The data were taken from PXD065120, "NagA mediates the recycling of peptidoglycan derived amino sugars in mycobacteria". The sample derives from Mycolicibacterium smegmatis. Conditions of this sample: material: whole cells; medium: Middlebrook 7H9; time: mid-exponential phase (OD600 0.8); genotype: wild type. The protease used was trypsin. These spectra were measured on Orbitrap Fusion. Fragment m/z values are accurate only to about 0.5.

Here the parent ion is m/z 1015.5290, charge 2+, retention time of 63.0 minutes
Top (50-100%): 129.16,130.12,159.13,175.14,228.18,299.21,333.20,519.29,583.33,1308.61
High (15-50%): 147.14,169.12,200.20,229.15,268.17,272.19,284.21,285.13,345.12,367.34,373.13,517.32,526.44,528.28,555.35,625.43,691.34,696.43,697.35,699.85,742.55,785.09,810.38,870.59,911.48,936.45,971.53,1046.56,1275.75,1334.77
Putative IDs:
* NLAFHLGGHVNHTIWWK (secure)
Modifications: none | Monoisotopic mass: 2029.0435 Da | Precursor mass error: -0.0 ppm | Backbone bonds with an ion: 11 of 16 | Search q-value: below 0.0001 | Precursor neutral mass: 2029.043 Da
Interpreted peaks:
129.16 → y1-H2O
147.14 → y1
159.13 → W immonium
200.20 → a2
228.18 → b2
299.21 → b3
333.20 → y2
519.29 → y3
555.35 → a5
583.33 → b5
696.43 → b6
699.85 → b13 2+
810.38 → b8
870.59 → y6
1046.56 → b10
1334.77 → y11